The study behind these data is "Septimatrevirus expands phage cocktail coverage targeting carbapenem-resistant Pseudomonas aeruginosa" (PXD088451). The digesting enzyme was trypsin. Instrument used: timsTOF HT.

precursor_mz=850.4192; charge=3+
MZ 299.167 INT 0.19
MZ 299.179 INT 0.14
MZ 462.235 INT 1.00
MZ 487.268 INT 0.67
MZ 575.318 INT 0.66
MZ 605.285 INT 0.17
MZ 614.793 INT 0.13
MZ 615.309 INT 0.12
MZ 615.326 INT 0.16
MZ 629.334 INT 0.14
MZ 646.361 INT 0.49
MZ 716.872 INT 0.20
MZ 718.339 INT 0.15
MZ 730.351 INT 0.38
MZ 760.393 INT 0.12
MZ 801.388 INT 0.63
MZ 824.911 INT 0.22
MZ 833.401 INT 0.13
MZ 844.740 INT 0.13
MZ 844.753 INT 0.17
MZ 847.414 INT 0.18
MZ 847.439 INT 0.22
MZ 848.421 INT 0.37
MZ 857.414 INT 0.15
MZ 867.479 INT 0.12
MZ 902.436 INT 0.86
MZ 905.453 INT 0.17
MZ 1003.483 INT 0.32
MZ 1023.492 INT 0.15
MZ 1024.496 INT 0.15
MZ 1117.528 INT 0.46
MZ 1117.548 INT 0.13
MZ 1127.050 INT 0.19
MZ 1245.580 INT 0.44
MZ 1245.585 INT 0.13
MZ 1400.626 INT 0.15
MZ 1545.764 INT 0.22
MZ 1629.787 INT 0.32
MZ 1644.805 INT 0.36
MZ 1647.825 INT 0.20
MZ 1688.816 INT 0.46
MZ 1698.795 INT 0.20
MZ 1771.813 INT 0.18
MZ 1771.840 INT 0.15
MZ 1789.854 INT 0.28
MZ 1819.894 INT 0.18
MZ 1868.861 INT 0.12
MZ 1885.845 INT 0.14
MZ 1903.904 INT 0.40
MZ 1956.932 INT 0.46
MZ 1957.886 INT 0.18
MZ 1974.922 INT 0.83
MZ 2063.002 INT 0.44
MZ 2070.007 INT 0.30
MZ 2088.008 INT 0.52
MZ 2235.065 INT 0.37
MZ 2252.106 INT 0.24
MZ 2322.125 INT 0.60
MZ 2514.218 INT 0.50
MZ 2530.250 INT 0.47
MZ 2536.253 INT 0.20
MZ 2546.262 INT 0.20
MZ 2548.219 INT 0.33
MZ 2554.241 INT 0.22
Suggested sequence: NLAYIANSGPLW(kyn)QNTTADQPGWK, highly likely
Modifications: oxidation to kynurenine on W12; Monoisotopic mass: 2548.2347 Da; Mass error: +0.4 ppm; Intensity explained: 61%; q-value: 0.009; Observed mass: 2548.236 Da; Order not fixed by the main ion series: N1-L2, G9-L11, P20-K23
What each peak is: 299.167 -> b3, 462.235 -> b4, 487.268 -> y4, 575.318 -> b5, 614.793 -> y11-NH3^2, 615.326 -> y5, 629.334 -> b6-NH3, 646.361 -> b6, 718.339 -> y12^2, 730.351 -> y6, 760.393 -> b7, 801.388 -> y7, 844.740 -> prec-NH3^3, 847.439 -> b8, 902.436 -> y8, 1003.483 -> y9, 1117.528 -> y10, 1245.585 -> y11, 1629.787 -> b15-H2O, 1647.825 -> b15, 1771.840 -> y16-H2O, 1789.854 -> y16, 1819.894 -> b17, 1903.904 -> y17, 1956.932 -> y18-H2O, 1957.886 -> y18-NH3, 1974.922 -> y18, 2063.002 -> b19, 2070.007 -> y19-H2O, 2088.008 -> y19, 2322.125 -> y21